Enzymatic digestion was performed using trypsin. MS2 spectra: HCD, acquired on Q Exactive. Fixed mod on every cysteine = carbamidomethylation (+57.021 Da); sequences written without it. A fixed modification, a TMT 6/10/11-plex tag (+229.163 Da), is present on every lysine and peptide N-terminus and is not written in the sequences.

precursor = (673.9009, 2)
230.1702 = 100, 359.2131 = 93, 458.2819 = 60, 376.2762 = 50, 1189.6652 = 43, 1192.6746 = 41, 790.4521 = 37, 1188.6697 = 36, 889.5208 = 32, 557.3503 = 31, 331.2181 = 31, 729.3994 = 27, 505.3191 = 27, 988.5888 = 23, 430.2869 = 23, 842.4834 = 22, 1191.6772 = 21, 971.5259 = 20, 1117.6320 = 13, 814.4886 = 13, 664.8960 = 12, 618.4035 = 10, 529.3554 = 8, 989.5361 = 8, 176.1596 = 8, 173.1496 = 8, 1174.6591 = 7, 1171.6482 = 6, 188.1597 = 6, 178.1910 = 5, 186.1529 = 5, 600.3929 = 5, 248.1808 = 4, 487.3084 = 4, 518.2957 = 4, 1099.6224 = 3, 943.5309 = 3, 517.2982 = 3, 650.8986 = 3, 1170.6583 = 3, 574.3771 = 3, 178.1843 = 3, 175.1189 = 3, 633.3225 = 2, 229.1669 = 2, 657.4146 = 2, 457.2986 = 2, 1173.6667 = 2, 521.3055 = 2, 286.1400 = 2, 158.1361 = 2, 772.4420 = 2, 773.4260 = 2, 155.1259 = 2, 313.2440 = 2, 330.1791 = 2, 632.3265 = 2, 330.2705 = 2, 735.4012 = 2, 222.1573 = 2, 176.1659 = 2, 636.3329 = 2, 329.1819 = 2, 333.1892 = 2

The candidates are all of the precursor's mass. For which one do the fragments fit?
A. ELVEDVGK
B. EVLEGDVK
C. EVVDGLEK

EVVDGLEK, candidate C. b and y ions matched to peaks: 4 for A, 6 for B and 12 for C.

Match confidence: 99%
Peak assignments:
m/z 376.28: y1
m/z 505.32: y2
m/z 618.40: y3
m/z 790.45: y5
m/z 889.52: y6
m/z 988.59: y7
m/z 359.21: b1
m/z 458.28: b2
m/z 557.35: b3
m/z 729.40: b5
m/z 842.48: b6
m/z 971.53: b7
m/z 487.31: y2-H2O
m/z 600.39: y3-H2O
m/z 657.41: y4-H2O
m/z 772.44: y5-H2O
m/z 773.43: y5-NH3
m/z 331.22: a1
m/z 430.29: a2
m/z 529.36: a3
m/z 814.49: a6
m/z 943.53: a7
m/z 664.90: p-H2O^2
m/z 286.14: DGL internal
m/z 230.17: cleaved tag